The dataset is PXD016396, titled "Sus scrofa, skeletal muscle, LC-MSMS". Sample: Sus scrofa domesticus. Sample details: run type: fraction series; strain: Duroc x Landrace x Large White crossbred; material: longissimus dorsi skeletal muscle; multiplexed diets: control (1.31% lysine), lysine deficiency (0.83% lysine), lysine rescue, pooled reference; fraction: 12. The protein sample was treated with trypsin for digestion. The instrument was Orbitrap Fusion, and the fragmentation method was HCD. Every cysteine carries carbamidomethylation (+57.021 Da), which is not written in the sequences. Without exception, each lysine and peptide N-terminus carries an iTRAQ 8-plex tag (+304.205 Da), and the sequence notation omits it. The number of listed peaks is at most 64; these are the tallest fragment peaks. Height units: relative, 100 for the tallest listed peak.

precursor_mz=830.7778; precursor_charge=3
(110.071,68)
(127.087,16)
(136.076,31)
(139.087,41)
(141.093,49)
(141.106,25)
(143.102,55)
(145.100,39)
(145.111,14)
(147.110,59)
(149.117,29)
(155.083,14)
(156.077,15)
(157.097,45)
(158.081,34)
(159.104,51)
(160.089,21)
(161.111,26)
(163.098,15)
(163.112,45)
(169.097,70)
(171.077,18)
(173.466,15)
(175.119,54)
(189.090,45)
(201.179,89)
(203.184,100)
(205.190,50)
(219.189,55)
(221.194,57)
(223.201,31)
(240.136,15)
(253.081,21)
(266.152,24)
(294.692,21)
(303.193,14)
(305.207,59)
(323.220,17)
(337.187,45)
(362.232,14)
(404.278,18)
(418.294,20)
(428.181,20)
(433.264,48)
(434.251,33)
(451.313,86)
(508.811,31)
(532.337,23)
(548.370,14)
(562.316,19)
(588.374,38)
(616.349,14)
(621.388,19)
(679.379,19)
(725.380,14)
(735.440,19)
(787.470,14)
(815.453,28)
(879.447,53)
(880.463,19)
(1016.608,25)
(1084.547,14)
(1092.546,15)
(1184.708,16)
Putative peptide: QVM(ox)AEPSNEPAPALFHK [0.99]
Formula: C97[13C]14H176N28[15N]2O32S
Monoisotopic mass: 2489.3198 Da
Precursor error: -3.3 ppm
Intensity explained: 24%
Cleavage: one end was not made by the enzyme
Order not shown by the fragments: A4-E5, P6-E9, P10-A11, P12-L14
Fragment ions: 451.313 y1, 110.071 immonium H, 879.447 b5, 433.264 b1, 337.187 PAPA internal, 588.374 y2, 508.811 y6^2+, 815.453 b5-64, 1016.608 y6, 532.337 b2, 294.692 y2^2+, 735.440 y3, 679.379 b3, 1184.708 y8